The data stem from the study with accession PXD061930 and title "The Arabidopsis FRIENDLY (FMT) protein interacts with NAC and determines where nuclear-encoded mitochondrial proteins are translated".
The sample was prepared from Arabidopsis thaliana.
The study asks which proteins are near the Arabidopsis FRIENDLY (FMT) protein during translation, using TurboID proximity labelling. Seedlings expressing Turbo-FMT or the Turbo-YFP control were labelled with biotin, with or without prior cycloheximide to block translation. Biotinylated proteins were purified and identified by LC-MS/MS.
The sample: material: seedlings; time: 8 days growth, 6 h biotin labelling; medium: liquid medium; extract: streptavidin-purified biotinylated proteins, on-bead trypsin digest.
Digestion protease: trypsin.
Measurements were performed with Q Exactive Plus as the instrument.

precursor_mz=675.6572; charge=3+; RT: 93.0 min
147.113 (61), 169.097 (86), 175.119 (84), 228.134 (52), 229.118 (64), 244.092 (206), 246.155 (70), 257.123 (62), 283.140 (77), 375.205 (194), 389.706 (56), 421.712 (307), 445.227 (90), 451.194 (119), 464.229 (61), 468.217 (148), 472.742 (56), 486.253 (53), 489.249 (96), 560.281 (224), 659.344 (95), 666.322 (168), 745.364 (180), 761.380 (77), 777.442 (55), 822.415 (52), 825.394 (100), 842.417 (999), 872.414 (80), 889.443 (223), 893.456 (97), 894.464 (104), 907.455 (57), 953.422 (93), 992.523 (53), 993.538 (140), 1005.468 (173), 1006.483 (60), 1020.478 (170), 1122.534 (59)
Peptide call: LDKEFQQMYPANANPMK, very strong
Mods: none
Precursor mass error: +0.1 ppm
Bond coverage: 11 of 16
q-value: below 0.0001
Observed mass: 2023.950 Da
Stretches of unproven order: L1-D2, K3-E4, F5-Q6, A11-N12, P15-M16
What each peak is: 147.113 y1; 169.097 internal-PA; 229.118 b2; 257.123 internal-QQ; 283.140 internal-PAN; 375.205 y3; 421.712 y8++; 445.227 b7++; 468.217 internal-PANAN; 486.253 b4; 489.249 y4; 560.281 y5; 745.364 y7; 761.380 b6; 825.394 y8-NH3; 842.417 y8; 872.414 b7-NH3; 889.443 b7; 1020.478 b8